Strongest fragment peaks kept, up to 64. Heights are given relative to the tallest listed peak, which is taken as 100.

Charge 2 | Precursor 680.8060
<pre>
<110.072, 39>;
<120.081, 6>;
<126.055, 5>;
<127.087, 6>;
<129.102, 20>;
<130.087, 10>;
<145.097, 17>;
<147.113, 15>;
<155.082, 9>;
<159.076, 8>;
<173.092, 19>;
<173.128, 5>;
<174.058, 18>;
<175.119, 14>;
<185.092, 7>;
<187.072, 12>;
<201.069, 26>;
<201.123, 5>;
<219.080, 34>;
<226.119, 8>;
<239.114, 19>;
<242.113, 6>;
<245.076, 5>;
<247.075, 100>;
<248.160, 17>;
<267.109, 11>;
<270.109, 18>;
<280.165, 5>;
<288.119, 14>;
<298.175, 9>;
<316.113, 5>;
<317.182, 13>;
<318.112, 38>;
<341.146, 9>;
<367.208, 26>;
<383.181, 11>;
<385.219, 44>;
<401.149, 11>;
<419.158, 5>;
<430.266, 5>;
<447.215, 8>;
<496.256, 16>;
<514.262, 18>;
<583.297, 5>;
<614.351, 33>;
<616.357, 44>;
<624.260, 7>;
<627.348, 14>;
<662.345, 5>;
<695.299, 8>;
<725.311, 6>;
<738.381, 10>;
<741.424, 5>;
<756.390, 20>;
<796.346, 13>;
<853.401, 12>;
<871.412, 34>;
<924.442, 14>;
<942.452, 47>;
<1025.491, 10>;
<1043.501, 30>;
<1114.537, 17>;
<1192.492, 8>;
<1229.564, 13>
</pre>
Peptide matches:
* MDATAN(+0.98)ELEHTK (99%)
Mods: deamidation on N6
Formula: C55H89N15O23S
Precursor mass error: -0.1 ppm
Intensity explained: 72%
Backbone bonds with an ion: 11 of 11
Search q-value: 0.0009
Explained peaks: 110.072 (imm. H), 129.102 (y1-H2O), 130.087 (y1-NH3), 145.097 (int(AT-CO)), 147.113 (y1), 155.082 (int(AT-H2O)), 159.076 (int(DA-CO)), 173.092 (int(AT)), 187.072 (int(DA)), 219.080 (a2), 239.114 (int(HT)), 245.076 (int(N(+0.98)E)), 247.075 (b2), 248.160 (y2), 267.109 (int(EH)), 270.109 (int(DAT-H2O)), 288.119 (int(DAT)), 316.113 (int(AN(+0.98)E)), 318.112 (b3), 367.208 (y3-H2O), 385.219 (y3), 401.149 (b4-H2O), 419.158 (b4), 496.256 (y4-H2O), 514.262 (y4), 627.348 (y5), 738.381 (y6-H2O), 756.390 (y6), 853.401 (y7-H2O), 871.412 (y7), 924.442 (y8-H2O), 942.452 (y8), 1025.491 (y9-H2O), 1043.501 (y9), 1114.537 (y10), 1229.564 (y11)

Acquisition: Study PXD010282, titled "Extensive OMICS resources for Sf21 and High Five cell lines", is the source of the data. The study's record names Spodoptera frugiperda and Trichoplusia ni. Experimental condition: strain: Sf21; material: cells; extract: tryptic peptides, high pH reversed-phase prefractionated; method: MaxQuant Andromeda peak list, HCD FTMS. Protease for the digest: trypsin. Note that fragments of known charge are reported as if singly charged.